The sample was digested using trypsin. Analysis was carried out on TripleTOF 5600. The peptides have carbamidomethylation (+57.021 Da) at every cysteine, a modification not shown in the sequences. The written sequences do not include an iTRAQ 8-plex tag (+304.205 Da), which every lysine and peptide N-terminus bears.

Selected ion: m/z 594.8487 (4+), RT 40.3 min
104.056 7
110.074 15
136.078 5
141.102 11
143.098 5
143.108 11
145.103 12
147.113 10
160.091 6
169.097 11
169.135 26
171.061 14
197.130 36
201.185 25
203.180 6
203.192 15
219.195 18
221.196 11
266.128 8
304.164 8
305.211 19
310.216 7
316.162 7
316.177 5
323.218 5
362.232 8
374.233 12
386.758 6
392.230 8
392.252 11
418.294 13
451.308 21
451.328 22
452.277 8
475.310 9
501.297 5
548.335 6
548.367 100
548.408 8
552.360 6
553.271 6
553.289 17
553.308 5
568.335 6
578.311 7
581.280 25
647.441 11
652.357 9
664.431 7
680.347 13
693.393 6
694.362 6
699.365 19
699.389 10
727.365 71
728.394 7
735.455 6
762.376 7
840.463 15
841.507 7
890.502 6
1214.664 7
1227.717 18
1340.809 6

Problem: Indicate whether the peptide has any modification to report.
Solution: Modifications to report: none.

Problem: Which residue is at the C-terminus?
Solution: It is lysine (K).

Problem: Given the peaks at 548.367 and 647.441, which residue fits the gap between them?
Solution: That is a gap of 99.074, so it matches valine (V) (residue mass 99.068).

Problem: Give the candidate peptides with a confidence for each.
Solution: {"SFGMIPVLPAFAGHVPK": "99%"}

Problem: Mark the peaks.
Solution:
548.367 y2
727.365 b4
581.280 int(PAFAGH)
305.211 cleaved tag
1227.717 y9
110.074 imm. H
840.463 b5
392.252 b1
647.441 y3
841.507 y5
310.216 int(IPV)
1340.809 y10
568.335 a3